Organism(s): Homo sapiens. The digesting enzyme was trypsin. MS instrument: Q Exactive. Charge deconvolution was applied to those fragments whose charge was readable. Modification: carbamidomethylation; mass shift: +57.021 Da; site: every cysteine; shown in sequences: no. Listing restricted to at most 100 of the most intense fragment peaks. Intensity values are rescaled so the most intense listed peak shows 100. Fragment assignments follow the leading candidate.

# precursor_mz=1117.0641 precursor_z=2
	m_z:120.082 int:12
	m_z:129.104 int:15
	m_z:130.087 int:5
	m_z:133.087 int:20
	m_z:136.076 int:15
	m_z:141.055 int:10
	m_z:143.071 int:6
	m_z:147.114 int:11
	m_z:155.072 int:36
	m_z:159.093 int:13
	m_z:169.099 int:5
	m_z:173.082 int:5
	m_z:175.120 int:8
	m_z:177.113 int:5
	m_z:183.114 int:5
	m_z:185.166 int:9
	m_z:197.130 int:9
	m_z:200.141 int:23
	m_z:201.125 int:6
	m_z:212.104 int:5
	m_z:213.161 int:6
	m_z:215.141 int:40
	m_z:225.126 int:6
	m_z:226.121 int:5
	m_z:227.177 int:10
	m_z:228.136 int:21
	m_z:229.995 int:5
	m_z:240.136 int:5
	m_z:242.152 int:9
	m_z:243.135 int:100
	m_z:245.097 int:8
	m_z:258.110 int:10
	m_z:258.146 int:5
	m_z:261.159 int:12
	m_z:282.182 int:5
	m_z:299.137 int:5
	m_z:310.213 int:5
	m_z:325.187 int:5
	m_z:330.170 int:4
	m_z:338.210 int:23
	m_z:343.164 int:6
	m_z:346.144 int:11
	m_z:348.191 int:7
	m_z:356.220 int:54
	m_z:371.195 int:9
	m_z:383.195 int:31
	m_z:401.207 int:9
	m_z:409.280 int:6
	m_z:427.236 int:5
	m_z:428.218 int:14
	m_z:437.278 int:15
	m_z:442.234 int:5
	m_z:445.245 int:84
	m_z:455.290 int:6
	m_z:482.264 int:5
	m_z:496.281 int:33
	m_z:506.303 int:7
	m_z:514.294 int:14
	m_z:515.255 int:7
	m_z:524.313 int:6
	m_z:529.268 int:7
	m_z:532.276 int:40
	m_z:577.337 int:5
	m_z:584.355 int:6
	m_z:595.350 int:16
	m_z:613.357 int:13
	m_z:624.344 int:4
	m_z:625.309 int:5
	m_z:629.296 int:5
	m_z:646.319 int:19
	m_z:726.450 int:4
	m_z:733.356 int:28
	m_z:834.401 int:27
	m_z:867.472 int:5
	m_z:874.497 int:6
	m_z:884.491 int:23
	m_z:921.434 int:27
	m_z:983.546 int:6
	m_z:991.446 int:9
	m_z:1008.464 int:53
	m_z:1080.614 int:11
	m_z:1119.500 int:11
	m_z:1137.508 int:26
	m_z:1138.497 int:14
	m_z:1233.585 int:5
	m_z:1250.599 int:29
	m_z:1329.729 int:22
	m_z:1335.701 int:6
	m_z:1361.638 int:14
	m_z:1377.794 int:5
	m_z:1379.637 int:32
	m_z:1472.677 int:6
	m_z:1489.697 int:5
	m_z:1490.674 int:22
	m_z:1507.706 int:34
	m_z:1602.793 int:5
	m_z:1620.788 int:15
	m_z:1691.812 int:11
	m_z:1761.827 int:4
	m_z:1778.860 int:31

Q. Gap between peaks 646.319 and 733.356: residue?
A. Taking the difference yields 87.037, in agreement with serine (S), residue mass 87.032.

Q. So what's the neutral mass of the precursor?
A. 2232.114 Da, obtained as 2 × (m/z − 1.00728).

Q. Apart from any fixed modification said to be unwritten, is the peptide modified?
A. No modification to report.

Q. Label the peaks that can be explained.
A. y1-H2O at 129.104; y1-NH3 at 130.087; y1 at 147.114; int LV-CO at 185.166; int LV at 213.161; a2 at 215.141; b2-H2O at 225.126; int LL at 227.177; int VSA-H2O at 240.136; int LQ at 242.152; b2 at 243.135; int QE at 258.110; int VSA at 258.146; y2 at 261.159; int NSP at 299.137; int LES at 330.170; b3-H2O at 338.210; y3 at 348.191; b3 at 356.220; int LQE at 371.195; y4-H2O at 427.236; y4-NH3 at 428.218; b4-H2O at 437.278; int ALQE at 442.234; y4 at 445.245; b4 at 455.290; y5-NH3 at 515.255; b5-H2O at 524.313; y5 at 532.276; b6-H2O at 595.350; b6 at 613.357; y6-NH3 at 629.296; y6 at 646.319; b7 at 726.450; y7 at 733.356; y8 at 834.401; y9 at 921.434; b9 at 983.546; y10-NH3 at 991.446; y10 at 1008.464; y11-H2O at 1119.500; y11 at 1137.508; y12-NH3 at 1233.585; y12 at 1250.599; y13-H2O at 1361.638; y13 at 1379.637; y14-H2O at 1489.697; y14-NH3 at 1490.674; y14 at 1507.706; y15-H2O at 1602.793; y15 at 1620.788; y16 at 1691.812; y17-NH3 at 1761.827; y17 at 1778.860

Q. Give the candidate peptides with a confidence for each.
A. ELLVSALQELESSTSNSPSNK - confident, 99%

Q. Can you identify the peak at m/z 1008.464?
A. At m/z 1008.464 the ion is y10, which denotes the last 10 residues (SSTSNSPSNK), charge 1+.